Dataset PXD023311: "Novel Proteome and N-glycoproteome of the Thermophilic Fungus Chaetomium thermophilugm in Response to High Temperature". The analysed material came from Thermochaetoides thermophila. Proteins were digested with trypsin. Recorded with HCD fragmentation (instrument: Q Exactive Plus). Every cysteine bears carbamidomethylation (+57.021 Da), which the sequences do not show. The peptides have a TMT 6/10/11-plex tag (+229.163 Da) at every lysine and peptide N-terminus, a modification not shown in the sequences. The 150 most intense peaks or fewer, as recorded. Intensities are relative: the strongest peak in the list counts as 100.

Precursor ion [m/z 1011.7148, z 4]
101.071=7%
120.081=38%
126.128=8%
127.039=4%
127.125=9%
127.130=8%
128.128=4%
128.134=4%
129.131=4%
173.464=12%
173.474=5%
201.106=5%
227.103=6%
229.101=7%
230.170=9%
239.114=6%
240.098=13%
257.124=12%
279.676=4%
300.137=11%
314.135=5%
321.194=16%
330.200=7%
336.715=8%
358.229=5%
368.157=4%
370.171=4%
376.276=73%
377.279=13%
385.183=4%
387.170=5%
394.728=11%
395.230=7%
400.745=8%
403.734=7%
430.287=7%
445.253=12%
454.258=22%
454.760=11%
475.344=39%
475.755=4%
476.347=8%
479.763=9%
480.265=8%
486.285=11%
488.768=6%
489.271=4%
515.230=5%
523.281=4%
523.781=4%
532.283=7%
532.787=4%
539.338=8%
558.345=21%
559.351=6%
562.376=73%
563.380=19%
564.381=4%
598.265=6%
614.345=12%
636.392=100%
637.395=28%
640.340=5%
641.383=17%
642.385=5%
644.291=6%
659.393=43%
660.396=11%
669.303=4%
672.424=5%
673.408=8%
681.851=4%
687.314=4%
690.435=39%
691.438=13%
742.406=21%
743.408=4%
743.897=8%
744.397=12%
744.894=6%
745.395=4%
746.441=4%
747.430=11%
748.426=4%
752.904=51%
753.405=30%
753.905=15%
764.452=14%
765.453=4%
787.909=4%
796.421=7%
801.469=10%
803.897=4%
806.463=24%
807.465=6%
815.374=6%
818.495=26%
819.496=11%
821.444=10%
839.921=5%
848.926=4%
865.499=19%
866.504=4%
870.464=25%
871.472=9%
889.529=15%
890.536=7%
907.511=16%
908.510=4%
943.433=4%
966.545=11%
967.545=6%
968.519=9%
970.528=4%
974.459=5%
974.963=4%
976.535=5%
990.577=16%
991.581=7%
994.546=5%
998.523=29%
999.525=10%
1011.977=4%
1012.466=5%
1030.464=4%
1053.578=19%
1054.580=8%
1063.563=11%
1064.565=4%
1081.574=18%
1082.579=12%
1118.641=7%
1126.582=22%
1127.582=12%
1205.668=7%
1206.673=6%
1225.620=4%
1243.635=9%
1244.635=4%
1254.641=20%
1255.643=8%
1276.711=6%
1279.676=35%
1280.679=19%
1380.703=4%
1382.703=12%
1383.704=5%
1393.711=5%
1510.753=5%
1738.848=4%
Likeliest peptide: QQQQQQQQQHQHQHQHQQNSSSSSSNSSRSSSI (90%)
Modified residues: only the fixed ones | Error: -5.6 ppm | Matched intensity: 15% | Backbone bonds with an ion: 9 of 32 | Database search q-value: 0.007 | From protein: Putative forkhead transcription factor (CTHT_0023230, G0S4R2) | Observed mass: 4042.830 Da | Order not fixed by the main ion series: H10-I33
Interpreted peaks: 358.229 [b1] | 486.285 [b2] | 614.345 [b3] | 742.406 [b4] | 870.464 [b5] | 998.523 [b6] | 1126.582 [b7] | 1254.641 [b8] | 1382.703 [b9] | 970.528 [a6] | 101.071 [Q immonium] | 230.170 [whole tag] | 126.128 [tag reporter] | 127.125 [tag reporter] | 127.130 [tag reporter] | 128.128 [tag reporter] | 128.134 [tag reporter] | 129.131 [tag reporter] | 743.408 [b4 iso1] | 871.472 [b5 iso1] | 999.525 [b6 iso1] | 1127.582 [b7 iso1] | 1255.643 [b8 iso1] | 1383.704 [b9 iso1]